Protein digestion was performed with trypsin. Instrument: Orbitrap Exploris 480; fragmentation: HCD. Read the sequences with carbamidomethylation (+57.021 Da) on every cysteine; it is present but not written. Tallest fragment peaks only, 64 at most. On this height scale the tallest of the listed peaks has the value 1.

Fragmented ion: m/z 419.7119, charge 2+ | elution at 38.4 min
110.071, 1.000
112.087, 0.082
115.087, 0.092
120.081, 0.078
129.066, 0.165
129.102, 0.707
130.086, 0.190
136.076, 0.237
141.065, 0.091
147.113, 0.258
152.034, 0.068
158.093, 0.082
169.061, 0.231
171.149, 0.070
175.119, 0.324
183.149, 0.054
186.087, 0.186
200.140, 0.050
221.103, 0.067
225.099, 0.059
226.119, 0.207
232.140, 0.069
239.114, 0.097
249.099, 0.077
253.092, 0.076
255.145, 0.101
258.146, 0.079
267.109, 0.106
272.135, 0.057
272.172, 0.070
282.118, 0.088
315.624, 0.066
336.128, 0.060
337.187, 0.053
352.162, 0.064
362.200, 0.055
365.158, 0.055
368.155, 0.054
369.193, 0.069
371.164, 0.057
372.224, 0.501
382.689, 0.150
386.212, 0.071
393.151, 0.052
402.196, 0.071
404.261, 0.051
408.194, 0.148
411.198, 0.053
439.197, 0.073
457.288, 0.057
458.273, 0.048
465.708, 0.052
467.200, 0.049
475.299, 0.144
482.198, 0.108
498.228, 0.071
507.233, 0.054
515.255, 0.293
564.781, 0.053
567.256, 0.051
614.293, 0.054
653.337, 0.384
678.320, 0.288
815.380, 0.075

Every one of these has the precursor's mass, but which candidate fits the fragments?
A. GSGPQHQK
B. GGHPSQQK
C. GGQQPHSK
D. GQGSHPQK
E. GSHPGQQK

GQGSHPQK (D).

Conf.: fairly confident, 95%
Matched peaks: 110.071 -> imm(H), 129.102 -> y1-18, 130.086 -> y1-17, 147.113 -> y1, 158.093 -> a2, 169.061 -> b2-17, 186.087 -> b2, 225.099 -> b3-18, 255.145 -> y4(2+), 258.146 -> y2-17, 282.118 -> int. GSH, 372.224 -> y3, 382.689 -> y7-17(2+), 411.198 -> precursor-17(2+), 467.200 -> b5, 653.337 -> y6